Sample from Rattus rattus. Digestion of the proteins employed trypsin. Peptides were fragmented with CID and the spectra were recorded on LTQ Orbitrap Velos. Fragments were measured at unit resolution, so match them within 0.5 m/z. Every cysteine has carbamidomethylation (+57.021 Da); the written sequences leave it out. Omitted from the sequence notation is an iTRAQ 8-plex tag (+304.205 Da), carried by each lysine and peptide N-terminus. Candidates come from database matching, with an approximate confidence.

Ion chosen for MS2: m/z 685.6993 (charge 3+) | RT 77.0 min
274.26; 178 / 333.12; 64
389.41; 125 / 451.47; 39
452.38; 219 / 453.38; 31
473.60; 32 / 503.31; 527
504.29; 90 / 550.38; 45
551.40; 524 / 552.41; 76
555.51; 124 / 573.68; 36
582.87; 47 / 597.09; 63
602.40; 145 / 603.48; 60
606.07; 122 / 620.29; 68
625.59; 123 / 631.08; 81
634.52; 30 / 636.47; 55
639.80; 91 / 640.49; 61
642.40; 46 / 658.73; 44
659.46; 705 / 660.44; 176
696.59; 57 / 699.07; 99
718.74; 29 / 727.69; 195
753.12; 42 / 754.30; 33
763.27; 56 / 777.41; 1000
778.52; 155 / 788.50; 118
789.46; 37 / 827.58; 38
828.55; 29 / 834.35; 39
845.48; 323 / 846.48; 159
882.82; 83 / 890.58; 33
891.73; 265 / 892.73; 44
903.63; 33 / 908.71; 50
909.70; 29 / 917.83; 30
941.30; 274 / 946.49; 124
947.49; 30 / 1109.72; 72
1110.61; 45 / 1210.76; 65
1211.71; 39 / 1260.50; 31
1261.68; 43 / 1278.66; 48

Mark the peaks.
{"y_2": 274.26, "y_3 or b_4 2+": 389.41, "b_1": 452.38, "b_1 isotope": 453.38, "y_4": 503.31, "y_4 isotope": 504.29, "b_2": 551.40, "b_2 isotope": 552.41, "b_6 2+": 555.51, "y_10 2+": 582.87, "y_5": 602.40, "y_5 isotope": 603.48, "b_7 2+": 606.07, "b_8-H2O 2+": 625.59, "y_11-H2O 2+": 631.08, "b_8 2+": 634.52, "a_3": 636.47, "y_11 2+": 639.80, "y_6-NH3": 642.40, "y_6": 659.46, "y_6 isotope": 660.44, "y_12 2+": 696.59, "b_9 2+": 699.07, "b_10 2+": 727.69, "y_13 2+": 753.12, "b_11 2+": 777.41, "y_7": 788.50, "y_7 isotope": 789.46, "y_8": 845.48, "y_8 isotope": 846.48, "b_5 or b_13 2+": 891.73, "b_14 2+": 941.30, "y_9": 946.49, "y_9 isotope": 947.49, "b_6": 1109.72, "b_6 isotope": 1110.61, "b_7": 1210.76, "b_7 isotope": 1211.71, "y_11": 1278.66}

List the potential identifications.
{"FVLINW[+31.9898]TGEGVNDVR": "90%"}

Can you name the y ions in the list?
y2, y4, y5, y6, y7, y8, y9, y10, y11, y12 and y13.

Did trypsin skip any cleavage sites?
No missed sites.

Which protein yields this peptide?
Drebrin-like protein (Dbnl, Q9JHL4, Rattus norvegicus), residues 79 to 93.